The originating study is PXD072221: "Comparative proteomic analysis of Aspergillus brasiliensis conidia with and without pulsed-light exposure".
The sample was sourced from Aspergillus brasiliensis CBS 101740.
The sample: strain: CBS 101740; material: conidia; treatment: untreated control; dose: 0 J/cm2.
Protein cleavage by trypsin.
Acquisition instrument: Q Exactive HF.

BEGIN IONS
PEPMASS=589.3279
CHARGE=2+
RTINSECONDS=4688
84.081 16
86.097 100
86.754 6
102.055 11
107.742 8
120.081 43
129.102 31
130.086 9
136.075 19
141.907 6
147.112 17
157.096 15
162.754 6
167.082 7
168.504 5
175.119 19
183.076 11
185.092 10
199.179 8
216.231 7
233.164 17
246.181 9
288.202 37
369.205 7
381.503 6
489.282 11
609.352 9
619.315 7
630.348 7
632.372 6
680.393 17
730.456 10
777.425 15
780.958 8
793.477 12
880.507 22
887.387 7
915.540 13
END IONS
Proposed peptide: (ac)-SAPSLASYIVK
Posterior probability: 0.99
Alternative assignments: nothing close
PTMs: acetylation on the N-terminus | Chemical formula: C54H88N12O17 | Cleavages seen: 7 of 10 | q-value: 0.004 | Order not fixed by the main ion series: S1-A2, S7-I9
Annotated peaks: 86.097 = immonium L/I; 129.102 = y1-H2O+; 880.507 = y8+; 136.075 = immonium Y; 147.112 = y1+; 680.393 = y6+; 84.081 = immonium K-NH3; 157.096 = internal-PS-CO; 793.477 = y7+; 489.282 = y9++; 183.076 = b2-H2O+; 102.055 = a1+; 185.092 = internal-PS; 246.181 = y2+; 609.352 = y5+; 130.086 = y1-NH3+; 167.082 = internal-PS-H2O